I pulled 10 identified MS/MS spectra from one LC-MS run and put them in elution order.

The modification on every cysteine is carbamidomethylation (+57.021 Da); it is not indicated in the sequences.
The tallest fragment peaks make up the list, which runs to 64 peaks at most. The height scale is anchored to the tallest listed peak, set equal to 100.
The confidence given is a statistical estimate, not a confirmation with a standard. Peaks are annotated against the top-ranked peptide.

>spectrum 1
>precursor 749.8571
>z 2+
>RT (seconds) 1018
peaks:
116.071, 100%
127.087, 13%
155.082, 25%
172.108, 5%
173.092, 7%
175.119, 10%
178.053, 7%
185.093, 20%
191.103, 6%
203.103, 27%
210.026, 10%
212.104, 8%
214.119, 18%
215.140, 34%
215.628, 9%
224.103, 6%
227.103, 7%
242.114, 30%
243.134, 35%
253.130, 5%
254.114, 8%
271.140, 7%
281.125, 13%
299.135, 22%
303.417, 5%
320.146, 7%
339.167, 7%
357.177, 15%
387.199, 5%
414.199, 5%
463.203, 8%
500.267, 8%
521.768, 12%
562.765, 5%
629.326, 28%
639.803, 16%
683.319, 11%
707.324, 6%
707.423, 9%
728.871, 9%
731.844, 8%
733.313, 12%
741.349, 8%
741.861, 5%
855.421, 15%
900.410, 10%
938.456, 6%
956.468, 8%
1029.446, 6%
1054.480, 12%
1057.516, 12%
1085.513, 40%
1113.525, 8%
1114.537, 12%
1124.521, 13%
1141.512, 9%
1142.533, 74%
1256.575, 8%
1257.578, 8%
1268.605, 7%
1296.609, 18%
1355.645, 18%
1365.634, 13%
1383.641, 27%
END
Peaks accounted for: 116.071 (y1), 127.087 (int. GP-28), 155.082 (int. GP), 185.093 (y2-18), 203.103 (y2), 212.104 (int. GPG), 215.140 (a2), 227.103 (int. PE), 242.114 (y3-18), 243.134 (b2), 299.135 (int. GPGS), 339.167 (y4-18), 357.177 (y4), 387.199 (int. TER), 414.199 (y5), 562.765 (b10-18^2), 629.326 (b5), 639.803 (b12-18^2), 683.319 (b13-18^2), 741.349 (precursor-17^2), 855.421 (b7), 938.456 (b8-18), 956.468 (b8), 1057.516 (a9), 1085.513 (b9), 1114.537 (a10), 1124.521 (b10-18), 1142.533 (b10), 1256.575 (y12), 1257.578 (y12 13C), 1268.605 (a12), 1296.609 (b12), 1355.645 (a13), 1365.634 (b13-18), 1383.641 (b13)
Plausible peptides:
  IETERPETEGPGSP (confidence 0.99)
Chemical formula: C62H99N17O26
Backbone bonds with an ion: 8 of 13
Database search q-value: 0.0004
Order not shown by the fragments: I1-E2, T3-R5, P6-E7, P11-G12

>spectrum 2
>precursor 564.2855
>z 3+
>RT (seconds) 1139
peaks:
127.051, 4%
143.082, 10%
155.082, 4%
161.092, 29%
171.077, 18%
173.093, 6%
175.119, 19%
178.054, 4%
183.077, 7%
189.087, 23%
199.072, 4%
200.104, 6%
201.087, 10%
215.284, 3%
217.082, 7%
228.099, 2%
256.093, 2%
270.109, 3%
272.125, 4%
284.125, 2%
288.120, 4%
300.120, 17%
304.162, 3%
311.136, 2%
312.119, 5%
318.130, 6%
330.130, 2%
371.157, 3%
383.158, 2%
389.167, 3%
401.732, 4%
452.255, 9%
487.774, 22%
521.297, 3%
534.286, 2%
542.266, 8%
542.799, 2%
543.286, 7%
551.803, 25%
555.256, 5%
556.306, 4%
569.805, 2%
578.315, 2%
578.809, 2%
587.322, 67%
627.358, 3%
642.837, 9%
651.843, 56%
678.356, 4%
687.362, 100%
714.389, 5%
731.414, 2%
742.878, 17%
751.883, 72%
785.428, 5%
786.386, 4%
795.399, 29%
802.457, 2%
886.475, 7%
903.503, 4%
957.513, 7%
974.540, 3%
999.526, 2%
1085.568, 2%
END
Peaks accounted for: 155.082 (int. AT-18), 161.092 (a2), 171.077 (b2-18), 173.093 (int. AT), 175.119 (y1), 183.077 (int. EA-18), 189.087 (b2), 199.072 (int. SE-18), 200.104 (int. AQ), 201.087 (int. EA), 217.082 (int. SE), 270.109 (int. SEA-18), 272.125 (int. AEA), 288.120 (int. SEA), 300.120 (b3-18), 304.162 (y2), 312.119 (int. EAE-18), 318.130 (b3), 330.130 (int. EAE), 371.157 (b4-18), 389.167 (b4), 401.732 (y7^2), 452.255 (y8^2), 487.774 (y9^2), 542.799 (y10-18^2), 543.286 (y10-17^2), 551.803 (y10^2), 578.315 (y11-18^2), 578.809 (y11-17^2), 587.322 (y11^2), 627.358 (y5-17), 642.837 (y12-18^2), 651.843 (y12^2), 678.356 (y13-18^2), 687.362 (y13^2), 714.389 (y6-17), 731.414 (y6), 742.878 (y14-18^2), 751.883 (y14^2), 785.428 (y7-17), 795.399 (y15^2), 802.457 (y7), 886.475 (y8-17), 903.503 (y8), 957.513 (y9-17), 974.540 (y9), 1085.568 (y10-17)
Plausible peptides:
  TSEAEAQATASAIRER (confidence 0.99)
Chemical formula: C67H115N23O28
Backbone bonds with an ion: 12 of 15
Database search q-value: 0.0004
Order not shown by the fragments: S11-R14

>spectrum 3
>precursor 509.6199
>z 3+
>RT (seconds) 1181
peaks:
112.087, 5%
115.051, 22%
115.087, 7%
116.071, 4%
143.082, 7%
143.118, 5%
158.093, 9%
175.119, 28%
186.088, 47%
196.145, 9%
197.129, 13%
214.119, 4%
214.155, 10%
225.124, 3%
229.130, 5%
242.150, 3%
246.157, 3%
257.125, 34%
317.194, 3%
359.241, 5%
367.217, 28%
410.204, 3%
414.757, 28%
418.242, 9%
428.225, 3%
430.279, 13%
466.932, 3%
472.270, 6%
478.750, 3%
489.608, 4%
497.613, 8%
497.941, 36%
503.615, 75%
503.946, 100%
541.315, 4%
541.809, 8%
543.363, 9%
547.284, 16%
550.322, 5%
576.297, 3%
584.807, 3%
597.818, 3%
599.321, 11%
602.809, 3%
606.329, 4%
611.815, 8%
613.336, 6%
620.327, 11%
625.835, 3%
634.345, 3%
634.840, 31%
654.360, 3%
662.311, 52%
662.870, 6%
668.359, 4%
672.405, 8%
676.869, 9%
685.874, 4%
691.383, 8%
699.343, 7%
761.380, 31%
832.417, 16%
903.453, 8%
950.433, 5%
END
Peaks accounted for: 112.087 (Imm-R-17), 115.087 (int. AA-28), 143.082 (int. AA), 158.093 (y1-17), 175.119 (y1), 214.155 (a2), 225.124 (b2-17), 242.150 (b2), 359.241 (y3), 410.204 (b4-18), 414.757 (y7^2), 428.225 (b7^2), 430.279 (y4), 466.932 (y12^3), 472.270 (y8^2), 503.615 (precursor-18^3), 503.946 (precursor-17^3), 541.315 (y9-18^2), 541.809 (y9-17^2), 543.363 (y5), 550.322 (y9^2), 576.297 (b10-17^2), 584.807 (b10^2), 599.321 (y10-17^2), 611.815 (b11-17^2), 620.327 (b11^2), 634.345 (y11-18^2), 634.840 (y11-17^2), 668.359 (b12-17^2), 672.405 (y6), 676.869 (b12^2), 691.383 (y12-17^2), 699.343 (b6)
Plausible peptides:
  QLADRDRELAALR (confidence 0.99)
Chemical formula: C63H111N23O21
Backbone bonds with an ion: 11 of 12
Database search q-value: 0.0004
Order not shown by the fragments: A3-D4

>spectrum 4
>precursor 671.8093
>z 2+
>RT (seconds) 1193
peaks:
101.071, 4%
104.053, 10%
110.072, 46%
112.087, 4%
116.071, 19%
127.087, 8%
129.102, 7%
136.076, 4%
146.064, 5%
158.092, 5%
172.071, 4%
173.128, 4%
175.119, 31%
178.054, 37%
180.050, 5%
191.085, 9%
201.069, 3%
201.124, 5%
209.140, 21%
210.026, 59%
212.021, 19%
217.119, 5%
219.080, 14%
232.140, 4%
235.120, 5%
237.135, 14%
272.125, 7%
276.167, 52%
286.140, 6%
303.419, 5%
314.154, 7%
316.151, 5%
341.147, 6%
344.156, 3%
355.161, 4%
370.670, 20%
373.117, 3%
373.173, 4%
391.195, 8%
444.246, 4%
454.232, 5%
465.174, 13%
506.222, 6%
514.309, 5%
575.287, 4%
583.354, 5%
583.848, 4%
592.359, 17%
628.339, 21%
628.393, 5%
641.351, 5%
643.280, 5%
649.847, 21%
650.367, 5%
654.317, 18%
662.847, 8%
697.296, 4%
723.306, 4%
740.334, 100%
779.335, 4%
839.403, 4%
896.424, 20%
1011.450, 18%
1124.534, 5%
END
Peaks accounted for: 104.053 (Imm-M), 110.072 (Imm-H), 112.087 (Imm-R-17), 158.092 (y1-17), 173.128 (int. SI-28), 175.119 (y1), 191.085 (a2), 201.069 (b2-18), 201.124 (int. SI), 219.080 (b2), 235.120 (int. PH), 272.125 (int. DGV), 276.167 (y2), 286.140 (int. IDG), 314.154 (b3-18), 316.151 (int. SID), 370.670 (y6^2), 373.173 (int. SIDG), 391.195 (y3), 465.174 (int. PHDD), 506.222 (y4), 643.280 (y5), 723.306 (y6-17), 740.334 (y6), 839.403 (y7), 896.424 (y8), 1011.450 (y9), 1124.534 (y10)
Plausible peptides:
  MSIDGVPHDDTR (confidence 0.99)
Chemical formula: C54H87N17O21S
Backbone bonds with an ion: 10 of 11
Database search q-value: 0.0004
Order not shown by the fragments: M1-S2

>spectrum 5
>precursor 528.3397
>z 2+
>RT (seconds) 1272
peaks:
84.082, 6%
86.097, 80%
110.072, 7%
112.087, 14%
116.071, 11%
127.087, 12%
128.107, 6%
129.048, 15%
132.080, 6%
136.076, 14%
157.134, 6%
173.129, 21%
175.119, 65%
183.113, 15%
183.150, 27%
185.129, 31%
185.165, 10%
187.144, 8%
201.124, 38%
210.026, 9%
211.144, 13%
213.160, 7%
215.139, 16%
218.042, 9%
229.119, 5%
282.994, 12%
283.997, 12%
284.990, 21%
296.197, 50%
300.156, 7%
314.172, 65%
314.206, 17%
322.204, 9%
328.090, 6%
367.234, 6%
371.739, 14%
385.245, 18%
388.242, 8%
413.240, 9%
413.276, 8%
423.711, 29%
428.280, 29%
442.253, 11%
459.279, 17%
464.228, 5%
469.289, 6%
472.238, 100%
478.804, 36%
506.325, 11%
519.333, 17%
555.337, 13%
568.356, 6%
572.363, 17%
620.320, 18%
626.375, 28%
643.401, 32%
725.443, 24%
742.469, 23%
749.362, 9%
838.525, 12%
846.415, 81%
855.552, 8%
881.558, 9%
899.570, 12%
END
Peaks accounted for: 86.097 (Imm-L/I), 112.087 (Imm-R-17), 157.134 (int. AL-28), 173.129 (a2), 175.119 (y1), 183.113 (b2-18), 185.129 (int. AL), 185.165 (int. IV-28), 187.144 (int. TI-28), 201.124 (b2), 213.160 (int. IV), 215.139 (int. TI), 296.197 (b3-18), 314.206 (b3), 322.204 (y6^2), 371.739 (y7^2), 385.245 (int. TIVA), 388.242 (y3), 413.276 (b4), 428.280 (y8^2), 442.253 (y4-17), 459.279 (y4), 478.804 (y9^2), 519.333 (precursor-18^2), 555.337 (y5-17), 572.363 (y5), 626.375 (y6-17), 643.401 (y6), 742.469 (y7), 838.525 (y8-17), 855.552 (y8), 881.558 (b9)
Plausible peptides:
  VTIVALAGRR (confidence 0.99)
Chemical formula: C46H86N16O12
Backbone bonds with an ion: 8 of 9
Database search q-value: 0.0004
Order not shown by the fragments: G8-R9
Further peaks fit a co-eluting peptide: LPPEGVAMSR (2+, m/z 528.78): 211.144 (b2), 464.228 (y4), 620.320 (y6), 749.362 (y7), 846.415 (y8)

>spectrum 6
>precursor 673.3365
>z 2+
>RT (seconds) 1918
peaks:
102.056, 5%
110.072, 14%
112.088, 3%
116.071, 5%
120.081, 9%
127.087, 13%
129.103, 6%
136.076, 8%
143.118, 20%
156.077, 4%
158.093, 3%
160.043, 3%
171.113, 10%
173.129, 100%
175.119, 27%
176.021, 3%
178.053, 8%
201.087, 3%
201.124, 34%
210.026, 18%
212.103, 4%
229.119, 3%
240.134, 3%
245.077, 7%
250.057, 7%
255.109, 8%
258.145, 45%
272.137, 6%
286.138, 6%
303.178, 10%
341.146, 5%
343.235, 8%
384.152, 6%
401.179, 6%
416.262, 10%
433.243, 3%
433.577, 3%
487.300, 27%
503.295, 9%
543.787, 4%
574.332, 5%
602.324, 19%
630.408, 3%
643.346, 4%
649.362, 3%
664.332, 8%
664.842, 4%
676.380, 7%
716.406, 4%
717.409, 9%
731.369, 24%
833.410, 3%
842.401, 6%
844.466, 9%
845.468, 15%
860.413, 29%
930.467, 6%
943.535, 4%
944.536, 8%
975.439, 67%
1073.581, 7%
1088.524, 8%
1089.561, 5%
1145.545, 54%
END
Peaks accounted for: 102.056 (Imm-E), 112.088 (Imm-R-17), 143.118 (int. LG-28), 158.093 (y1-17), 171.113 (int. LG), 173.129 (a2), 175.119 (y1), 201.124 (b2), 229.119 (int. LD), 240.134 (b3-18), 245.077 (int. DE), 258.145 (b3), 286.138 (int. GLD), 303.178 (y2), 416.262 (y3), 487.300 (y4), 602.324 (y5), 664.332 (precursor-18^2), 731.369 (y6), 842.401 (y7-18), 860.413 (y7), 975.439 (y8), 1088.524 (y9), 1145.545 (y10)
Plausible peptides:
  SLGLDEEDAIQR (confidence 0.99)
Chemical formula: C55H92N16O23
Backbone bonds with an ion: 10 of 11
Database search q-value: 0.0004
Order not shown by the fragments: S1-L2

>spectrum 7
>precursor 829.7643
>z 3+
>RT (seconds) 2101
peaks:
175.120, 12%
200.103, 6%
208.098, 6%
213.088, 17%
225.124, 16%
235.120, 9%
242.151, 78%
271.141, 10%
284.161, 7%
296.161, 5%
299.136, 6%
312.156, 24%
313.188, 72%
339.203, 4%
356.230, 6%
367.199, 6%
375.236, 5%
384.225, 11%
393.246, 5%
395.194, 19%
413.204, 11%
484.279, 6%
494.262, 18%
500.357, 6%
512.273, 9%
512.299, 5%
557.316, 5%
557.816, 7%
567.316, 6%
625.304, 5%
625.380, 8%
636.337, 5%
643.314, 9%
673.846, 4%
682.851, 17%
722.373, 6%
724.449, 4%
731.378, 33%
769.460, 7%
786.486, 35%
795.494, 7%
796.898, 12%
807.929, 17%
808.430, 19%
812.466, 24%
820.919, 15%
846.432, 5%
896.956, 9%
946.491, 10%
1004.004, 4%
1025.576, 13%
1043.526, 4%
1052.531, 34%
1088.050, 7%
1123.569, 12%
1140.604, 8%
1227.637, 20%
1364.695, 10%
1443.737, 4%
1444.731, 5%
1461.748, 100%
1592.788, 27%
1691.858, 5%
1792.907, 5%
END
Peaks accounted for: 175.120 (y1), 200.103 (int. QA), 213.088 (int. PD), 225.124 (b2-17), 235.120 (int. PH), 242.151 (b2), 271.141 (int. QAA), 296.161 (b3-17), 312.156 (int. PDV), 313.188 (b3), 356.230 (a4), 367.199 (b4-17), 375.236 (y3), 384.225 (b4), 413.204 (int. PDVT), 512.273 (int. PDVTV), 512.299 (y4), 625.380 (y5), 643.314 (int. PDVTVM), 673.846 (y12-18^2), 682.851 (y12^2), 722.373 (y13-18^2), 724.449 (y6), 731.378 (y13^2), 796.898 (y14^2), 846.432 (y15^2), 896.956 (y16^2), 946.491 (y17^2), 1004.004 (y18^2), 1025.576 (y9), 1043.526 (y19-18^2), 1052.531 (y19^2), 1088.050 (y20^2), 1140.604 (y10), 1227.637 (y11), 1364.695 (y12), 1443.737 (y13-18), 1444.731 (y13-17), 1461.748 (y13), 1592.788 (y14), 1691.858 (y15), 1792.907 (y16)
Plausible peptides:
  LQAAPDVTVMPHSDTEAVIHTVR (confidence 0.99)
Chemical formula: C107H175N31O35S
Backbone bonds with an ion: 18 of 22
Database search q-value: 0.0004
Order not shown by the fragments: L1-Q2, T15-A17, T21-V22

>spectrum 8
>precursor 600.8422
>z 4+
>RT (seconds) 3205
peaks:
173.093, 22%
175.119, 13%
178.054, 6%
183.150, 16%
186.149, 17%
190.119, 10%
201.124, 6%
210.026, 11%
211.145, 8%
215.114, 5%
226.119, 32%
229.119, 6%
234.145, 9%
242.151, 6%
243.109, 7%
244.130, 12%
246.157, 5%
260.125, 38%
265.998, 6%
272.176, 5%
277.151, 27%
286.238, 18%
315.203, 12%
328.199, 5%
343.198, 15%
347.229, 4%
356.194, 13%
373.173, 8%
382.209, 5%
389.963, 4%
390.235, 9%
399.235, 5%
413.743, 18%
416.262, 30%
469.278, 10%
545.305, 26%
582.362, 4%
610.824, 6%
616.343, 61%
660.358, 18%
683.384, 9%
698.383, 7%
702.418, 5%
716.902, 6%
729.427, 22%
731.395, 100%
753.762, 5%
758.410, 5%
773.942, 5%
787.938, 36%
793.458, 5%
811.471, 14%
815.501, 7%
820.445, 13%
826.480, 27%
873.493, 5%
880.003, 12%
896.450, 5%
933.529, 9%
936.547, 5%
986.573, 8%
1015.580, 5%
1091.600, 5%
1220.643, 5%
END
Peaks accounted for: 175.119 (y1), 183.150 (int. IP-28), 201.124 (int. VE-28), 211.145 (int. IP), 229.119 (int. VE), 242.151 (b3), 246.157 (y2), 399.235 (y4-17), 413.743 (y8^2), 416.262 (y4), 545.305 (y5), 616.343 (y6), 729.427 (y7), 731.395 (b15^2), 787.938 (b16^2), 811.471 (y16^2), 826.480 (y8), 880.003 (y17^2), 936.547 (y18^2), 1015.580 (y20^2)
Plausible peptides:
  AAVESALHAIRGGLDIPLAEGLAR (confidence 0.99)
Chemical formula: C105H178N32O32
Backbone bonds with an ion: 13 of 23
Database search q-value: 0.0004
Order not shown by the fragments: A1-V3, S5-A6, A9-D15, G21-L22

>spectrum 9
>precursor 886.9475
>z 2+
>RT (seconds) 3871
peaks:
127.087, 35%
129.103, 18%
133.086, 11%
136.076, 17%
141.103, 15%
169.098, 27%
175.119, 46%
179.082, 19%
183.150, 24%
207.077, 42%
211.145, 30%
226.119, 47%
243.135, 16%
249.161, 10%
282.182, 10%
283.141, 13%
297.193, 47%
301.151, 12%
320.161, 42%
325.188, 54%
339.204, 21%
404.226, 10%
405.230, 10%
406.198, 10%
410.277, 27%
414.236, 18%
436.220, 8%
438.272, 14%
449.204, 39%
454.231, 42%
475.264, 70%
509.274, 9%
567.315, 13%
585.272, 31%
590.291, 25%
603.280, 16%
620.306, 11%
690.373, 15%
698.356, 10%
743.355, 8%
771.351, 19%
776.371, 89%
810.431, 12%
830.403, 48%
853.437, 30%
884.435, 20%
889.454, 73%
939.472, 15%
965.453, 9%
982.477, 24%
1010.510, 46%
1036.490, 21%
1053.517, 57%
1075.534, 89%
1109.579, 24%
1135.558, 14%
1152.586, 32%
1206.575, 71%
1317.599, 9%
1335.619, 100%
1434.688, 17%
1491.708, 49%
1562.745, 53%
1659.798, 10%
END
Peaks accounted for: 141.103 (int. PA-28), 169.098 (int. PA), 175.119 (y1), 183.150 (a2), 211.145 (b2), 226.119 (int. PAG), 282.182 (b3), 283.141 (int. ATQ-18), 301.151 (int. ATQ), 325.188 (int. PAGV), 339.204 (b4), 404.226 (y3), 410.277 (a5), 438.272 (b5), 454.231 (int. PAGVE), 475.264 (y4), 567.315 (b6), 585.272 (int. PAGVEM), 590.291 (y5), 698.356 (b7), 776.371 (y6), 830.403 (y14^2), 884.435 (b8), 889.454 (y7), 1075.534 (y8), 1206.575 (y9), 1317.599 (y10-18), 1335.619 (y10), 1434.688 (y11), 1491.708 (y12), 1562.745 (y13), 1659.798 (y14)
Plausible peptides:
  IPAGVEMWIWDATQR (confidence 0.99)
Chemical formula: C81H121N21O22S
Backbone bonds with an ion: 13 of 14
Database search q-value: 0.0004
Order not shown by the fragments: T13-Q14

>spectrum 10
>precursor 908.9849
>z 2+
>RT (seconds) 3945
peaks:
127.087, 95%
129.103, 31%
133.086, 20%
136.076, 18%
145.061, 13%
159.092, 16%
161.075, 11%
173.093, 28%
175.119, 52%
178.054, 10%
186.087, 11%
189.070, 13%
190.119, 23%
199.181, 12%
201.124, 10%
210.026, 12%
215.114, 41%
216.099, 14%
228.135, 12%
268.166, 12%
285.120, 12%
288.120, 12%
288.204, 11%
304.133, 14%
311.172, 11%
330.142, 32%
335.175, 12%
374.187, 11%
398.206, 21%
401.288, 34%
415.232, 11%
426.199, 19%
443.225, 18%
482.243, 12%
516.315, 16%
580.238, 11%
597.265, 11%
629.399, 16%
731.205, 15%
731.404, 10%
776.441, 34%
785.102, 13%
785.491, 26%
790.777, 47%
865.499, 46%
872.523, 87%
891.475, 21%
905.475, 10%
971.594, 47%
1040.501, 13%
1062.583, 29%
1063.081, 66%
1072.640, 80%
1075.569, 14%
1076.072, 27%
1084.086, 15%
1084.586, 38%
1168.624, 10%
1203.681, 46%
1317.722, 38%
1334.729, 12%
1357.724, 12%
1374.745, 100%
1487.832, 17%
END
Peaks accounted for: 145.061 (b2), 175.119 (y1), 186.087 (int. AN), 201.124 (int. TV), 216.099 (b3), 228.135 (int. NL), 288.204 (y2), 330.142 (b4), 401.288 (y3), 415.232 (a5), 426.199 (b5-17), 443.225 (b5), 516.315 (y4), 597.265 (b7-17), 629.399 (y5), 785.491 (y7), 872.523 (y8), 971.594 (y9), 1072.640 (y10), 1203.681 (y11), 1317.722 (y12), 1357.724 (y13-17), 1374.745 (y13), 1487.832 (y14)
Plausible peptides:
  SGANLGNMTVSGVIDLLR (confidence 0.99)
Chemical formula: C76H133N23O26S
Backbone bonds with an ion: 15 of 17
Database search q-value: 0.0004
Order not shown by the fragments: S1-G2, G12-V13

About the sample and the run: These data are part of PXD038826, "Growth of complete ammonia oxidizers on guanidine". Organism: Candidatus Nitrospira inopinata. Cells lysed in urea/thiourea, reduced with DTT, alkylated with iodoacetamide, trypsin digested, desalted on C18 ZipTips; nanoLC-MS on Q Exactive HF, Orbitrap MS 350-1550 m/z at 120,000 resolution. The protease used was trypsin. Spectra were acquired by HCD fragmentation; the instrument was Q Exactive HF.